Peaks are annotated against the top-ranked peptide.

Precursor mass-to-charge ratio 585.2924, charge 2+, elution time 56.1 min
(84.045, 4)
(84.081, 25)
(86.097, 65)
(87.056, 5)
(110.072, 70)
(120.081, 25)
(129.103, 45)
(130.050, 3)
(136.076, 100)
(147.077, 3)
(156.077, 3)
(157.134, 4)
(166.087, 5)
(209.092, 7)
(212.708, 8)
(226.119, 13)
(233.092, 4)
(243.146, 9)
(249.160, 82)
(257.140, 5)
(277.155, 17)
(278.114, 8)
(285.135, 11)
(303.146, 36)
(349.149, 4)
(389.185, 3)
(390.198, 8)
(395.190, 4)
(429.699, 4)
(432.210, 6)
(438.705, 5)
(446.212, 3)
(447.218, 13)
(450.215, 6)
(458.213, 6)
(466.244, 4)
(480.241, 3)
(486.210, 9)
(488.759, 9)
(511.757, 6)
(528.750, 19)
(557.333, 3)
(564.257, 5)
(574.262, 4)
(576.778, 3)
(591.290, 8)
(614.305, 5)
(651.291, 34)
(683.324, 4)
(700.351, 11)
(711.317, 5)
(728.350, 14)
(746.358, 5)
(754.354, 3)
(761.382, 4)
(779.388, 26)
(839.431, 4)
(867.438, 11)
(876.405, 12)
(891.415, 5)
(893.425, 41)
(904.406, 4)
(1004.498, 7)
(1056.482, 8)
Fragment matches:
y1 +F: 166.09
y2 +H: 303.15
y3 +F: 450.22
y4 +N: 564.26
y5 +S: 651.29
y6 +K: 779.39
y6^2: 390.20
y7 +N: 893.43
y7^2: 447.22
y8^2 +Y: 528.75
b2 +LY: 277.16
b7: 867.44
b8 +H: 1004.50
y2-18: 285.14
y6-18: 761.38
y7-17: 876.41
y7-17^2: 438.71
a2: 249.16
prec-17^2: 576.78
int NK: 243.15
int YN: 278.11
int SNF: 349.15
int SNFH: 486.21
Imm-K-17: 84.08
Imm-L/I: 86.10
Imm-N: 87.06
Imm-H: 110.07
Imm-F: 120.08
Imm-Y: 136.08
Interpretation: LYNKSNFHF
Confidence in the match: 0.99
PTMs: none
Calculated mass: 1168.5665 Da
Precursor error: +3.2 ppm
Matched intensity: 74%
Bond coverage: 8 of 8
From protein: Intermembrane lipid transfer protein VPS13B (VPS13B, Q7Z7G8)
Species: Homo sapiens
Neutral mass: 1168.570 Da

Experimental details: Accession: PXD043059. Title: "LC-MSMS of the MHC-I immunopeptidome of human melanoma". The material is from Homo sapiens. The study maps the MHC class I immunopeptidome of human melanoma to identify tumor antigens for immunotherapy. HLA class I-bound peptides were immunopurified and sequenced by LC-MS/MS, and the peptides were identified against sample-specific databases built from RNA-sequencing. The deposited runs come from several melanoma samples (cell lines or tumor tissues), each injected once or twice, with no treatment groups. Recorded for this sample: extract: MHC class I immunoprecipitated peptides. The peptides under study were measured in the absence of a protease digestion step. Spectra from orbitrap.